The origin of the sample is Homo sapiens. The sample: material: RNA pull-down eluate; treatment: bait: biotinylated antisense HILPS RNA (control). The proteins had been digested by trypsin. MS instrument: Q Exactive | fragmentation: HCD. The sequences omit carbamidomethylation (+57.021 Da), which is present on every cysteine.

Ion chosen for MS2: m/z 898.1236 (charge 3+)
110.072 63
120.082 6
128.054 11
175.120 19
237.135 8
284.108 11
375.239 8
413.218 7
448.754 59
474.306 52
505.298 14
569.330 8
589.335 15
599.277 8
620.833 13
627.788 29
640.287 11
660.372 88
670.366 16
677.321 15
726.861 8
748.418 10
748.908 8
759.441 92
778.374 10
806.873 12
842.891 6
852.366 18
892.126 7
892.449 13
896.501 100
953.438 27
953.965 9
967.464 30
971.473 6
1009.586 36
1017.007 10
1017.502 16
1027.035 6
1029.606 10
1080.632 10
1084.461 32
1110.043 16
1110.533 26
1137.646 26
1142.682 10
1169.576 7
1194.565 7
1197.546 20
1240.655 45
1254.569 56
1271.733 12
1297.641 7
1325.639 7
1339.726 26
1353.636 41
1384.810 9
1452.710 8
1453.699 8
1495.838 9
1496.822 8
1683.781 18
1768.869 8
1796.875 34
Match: VQ[Ammonia-loss]AERPDTM[Oxidation]LGVVCGALHVADVSLR - 0.35
Observed mass: 2691.349 Da
Assigned peaks:
110.072 63 Imm-H
120.082 6 unassigned
128.054 11 unassigned
175.120 19 y1+
237.135 8 internal-HV
284.108 11 unassigned
375.239 8 y3+
413.218 7 unassigned
448.754 59 y8++
474.306 52 y4+
505.298 14 y9++
569.330 8 y11++
589.335 15 y5+
599.277 8 b11++
620.833 13 unassigned
627.788 29 unassigned
640.287 11 unassigned
660.372 88 y6+
670.366 16 unassigned
677.321 15 unassigned
726.861 8 unassigned
748.418 10 y14++
748.908 8 unassigned
759.441 92 y7+
778.374 10 b14++
806.873 12 b15++
842.891 6 unassigned
852.366 18 unassigned
892.126 7 precursor-H2O+++
892.449 13 precursor-NH3+++
896.501 100 y8+
953.438 27 unassigned
953.965 9 unassigned
967.464 30 b18++
971.473 6 unassigned
1009.586 36 y9+
1017.007 10 b19++
1017.502 16 b19++ isotope
1027.035 6 unassigned
1029.606 10 unassigned
1080.632 10 y10+
1084.461 32 unassigned
1110.043 16 b21++
1110.533 26 unassigned
1137.646 26 y11+
1142.682 10 unassigned
1169.576 7 unassigned
1194.565 7 b23-NH3++
1197.546 20 unassigned
1240.655 45 unassigned
1254.569 56 unassigned
1271.733 12 unassigned
1297.641 7 unassigned
1325.639 7 unassigned
1339.726 26 unassigned
1353.636 41 unassigned
1384.810 9 unassigned
1452.710 8 unassigned
1453.699 8 unassigned
1495.838 9 unassigned
1496.822 8 unassigned
1683.781 18 b16+
1768.869 8 unassigned
1796.875 34 b17+